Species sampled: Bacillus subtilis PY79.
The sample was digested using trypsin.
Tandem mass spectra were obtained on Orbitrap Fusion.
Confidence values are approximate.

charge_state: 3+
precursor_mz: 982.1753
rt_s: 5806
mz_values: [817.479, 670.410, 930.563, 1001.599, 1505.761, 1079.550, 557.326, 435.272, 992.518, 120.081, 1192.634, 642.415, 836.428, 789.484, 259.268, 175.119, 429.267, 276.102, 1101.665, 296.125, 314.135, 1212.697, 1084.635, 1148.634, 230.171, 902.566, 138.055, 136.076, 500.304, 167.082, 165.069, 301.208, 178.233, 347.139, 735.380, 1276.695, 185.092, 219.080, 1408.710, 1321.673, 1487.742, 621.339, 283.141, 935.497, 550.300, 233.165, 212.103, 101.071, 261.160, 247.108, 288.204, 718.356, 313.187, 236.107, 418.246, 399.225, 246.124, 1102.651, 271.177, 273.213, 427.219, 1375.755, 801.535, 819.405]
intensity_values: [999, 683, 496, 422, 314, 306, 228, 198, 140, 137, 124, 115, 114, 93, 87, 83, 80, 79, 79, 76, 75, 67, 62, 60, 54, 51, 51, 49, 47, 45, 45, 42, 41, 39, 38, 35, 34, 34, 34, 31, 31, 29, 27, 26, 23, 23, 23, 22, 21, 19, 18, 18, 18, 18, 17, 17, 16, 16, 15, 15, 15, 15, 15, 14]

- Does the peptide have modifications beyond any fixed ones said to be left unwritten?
  Yes, list a TMT 6/10/11-plex tag on the N-terminus and oxidation on M9.

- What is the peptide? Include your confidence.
  (tmt)-AQAGLFLAM(ox)QYPSEISGVTNADFLR
Probability correct: 0.99

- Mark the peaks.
  y1 175.119
y2 288.204
y3 435.272
y4 550.300
y5 621.339
y6 735.380
y7 836.428
y8 935.497
y9 992.518
y10 1079.550
y11 1192.634
y12 1321.673
y13 1408.710
y14 1505.761
b1 301.208
b2 429.267
b3 500.304
b4 557.326
b5 670.410
b6 817.479
b7 930.563
b8 1001.599
b9 1148.634
b10 1276.695
y2-NH3 271.177
y3-NH3 418.246
y6-NH3 718.356
y7-NH3 819.405
y14-H2O 1487.742
b9-CH4SO 1084.635
b10-CH4SO 1212.697
b11-CH4SO 1375.755
a1 273.213
a5 642.415
a6 789.484
a7 902.566
int. PS-H2O 167.082
int. PS 185.092
int. AM(ox) 219.080
int. LF-CO 233.165
int. LF 261.160
int. M(ox)Q 276.102
int. PSE-H2O 296.125
int. PSE 314.135
int. AM(ox)Q 347.139
int. PSEI 427.219
immonium Q 101.071
immonium F 120.081
immonium Y 136.076
whole tag 230.171

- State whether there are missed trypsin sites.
  Zero missed sites.

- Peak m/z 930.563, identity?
  Identity of m/z 930.563: b7 - the first 7 residues (AQAGLFL), charge 1+.